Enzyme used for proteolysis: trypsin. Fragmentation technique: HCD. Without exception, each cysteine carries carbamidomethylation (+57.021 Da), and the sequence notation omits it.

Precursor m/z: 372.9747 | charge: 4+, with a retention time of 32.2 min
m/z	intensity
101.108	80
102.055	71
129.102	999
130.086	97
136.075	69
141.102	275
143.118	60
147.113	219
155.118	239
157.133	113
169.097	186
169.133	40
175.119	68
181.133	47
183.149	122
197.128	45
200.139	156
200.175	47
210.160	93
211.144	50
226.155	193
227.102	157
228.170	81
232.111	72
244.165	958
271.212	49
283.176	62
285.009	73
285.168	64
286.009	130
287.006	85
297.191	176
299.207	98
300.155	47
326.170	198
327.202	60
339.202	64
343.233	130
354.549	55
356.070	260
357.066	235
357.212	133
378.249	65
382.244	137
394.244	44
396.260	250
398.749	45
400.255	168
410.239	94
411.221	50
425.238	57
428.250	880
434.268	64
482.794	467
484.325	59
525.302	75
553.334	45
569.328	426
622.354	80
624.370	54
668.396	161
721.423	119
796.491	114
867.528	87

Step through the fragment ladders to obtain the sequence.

For precursor m/z 372.9747 and charge 4+: neutral mass 1487.870 Da.

Series: y; read from: C-terminus; start: water plus a proton (19.018):
y1 147.113: +128.095 = K
y2 244.165: +97.052 = P
y3 343.233: +99.068 = V
y5 569.328: +226.095 = a gap (could be E + P, in either order)
y6 668.396: +99.068 = V
y7 796.491: +128.095 = K
y8 867.528: +71.037 = A
The last y ion falls 621.35 short of MH+, which corresponds to a gap, left open

b series read N-terminus first; origin at a proton (1.007):
b2 228.170: +227.163 = a gap (could be K + V, in either order)
b3 357.212: +129.042 = E
b4 428.250: +71.038 = A
b5 525.302: +97.052 = P
b6 622.354: +97.052 = P

These steps get as far as [227.163 Da]EAPPAKV[226.095 Da]VPK, leaving the gaps open.

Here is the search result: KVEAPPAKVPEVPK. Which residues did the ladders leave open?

The gap of 227.163 is KV, calculated 227.163.
The gap of 226.095 is PE, calculated 226.095.
Whole peptide: calculated 1487.871 Da, measured 1487.870.

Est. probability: 99%
Peak assignments: 101.108 a1; 102.055 E immonium; 129.102 y1-H2O; 130.086 y1-NH3; 141.102 int. AP-CO; 147.113 y1; 169.097 int. AP; 169.133 int. VP-CO; 197.128 int. VP; 200.139 int. AK; 200.175 a2; 210.160 b2-H2O; 211.144 b2-NH3; 226.155 y2-H2O; 227.102 int. PE; 228.170 b2; 244.165 y2; 285.168 y5++; 297.191 int. PAK; 299.207 int. AKV; 300.155 int. VEA; 326.170 int. VPE; 339.202 b3-H2O; 343.233 y3; 354.549 y10+++; 357.212 b3; 394.244 int. PPAK; 396.260 int. PAKV; 398.749 y7++; 400.255 a4; 410.239 b4-H2O; 411.221 b4-NH3; 425.238 int. VPEV; 428.250 b4; 434.268 y8++; 482.794 y9++; 525.302 b5; 569.328 y5; 622.354 b6; 668.396 y6; 796.491 y7; 867.528 y8